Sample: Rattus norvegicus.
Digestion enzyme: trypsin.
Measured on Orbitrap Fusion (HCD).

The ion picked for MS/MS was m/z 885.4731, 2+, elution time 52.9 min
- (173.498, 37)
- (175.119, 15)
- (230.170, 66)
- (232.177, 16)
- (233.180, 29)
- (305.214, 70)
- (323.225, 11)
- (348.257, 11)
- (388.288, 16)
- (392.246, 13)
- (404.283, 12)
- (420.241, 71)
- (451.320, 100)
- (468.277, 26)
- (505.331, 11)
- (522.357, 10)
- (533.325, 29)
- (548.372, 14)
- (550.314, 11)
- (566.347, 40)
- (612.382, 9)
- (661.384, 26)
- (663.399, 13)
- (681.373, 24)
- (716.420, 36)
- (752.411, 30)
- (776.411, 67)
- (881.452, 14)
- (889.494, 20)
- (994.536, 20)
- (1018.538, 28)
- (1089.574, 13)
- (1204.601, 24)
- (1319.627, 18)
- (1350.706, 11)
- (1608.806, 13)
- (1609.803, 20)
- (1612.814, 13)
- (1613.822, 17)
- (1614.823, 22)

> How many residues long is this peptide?
The peptide has 10 residues.

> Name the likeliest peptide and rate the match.
(tmtpro)-DLQDLEADDK(tmtpro)
Confidence: confident, 99%

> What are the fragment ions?
305.214: intact tag | 392.246: a1 | 420.241: b1 | 451.320: y1 | 505.331: a2 | 533.325: b2 | 566.347: y2 | 661.384: b3 | 681.373: y3 | 752.411: y4 | 776.411: b4 | 881.452: y5 | 889.494: b5 | 994.536: y6 | 1018.538: b6 | 1089.574: b7 | 1204.601: b8 | 1319.627: b9 | 1350.706: y9

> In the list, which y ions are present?
y1, y2, y3, y4, y5, y6 and y9.

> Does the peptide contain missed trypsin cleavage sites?
No site was missed.

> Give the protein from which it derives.
ubiquitinyl hydrolase 1 (Usp53, D3ZYY9), residues 752 to 761 (not unique: other genes encoding it, 1).

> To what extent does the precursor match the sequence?
The calculated value is m/z 885.4743, and the resulting error is -1.3 ppm.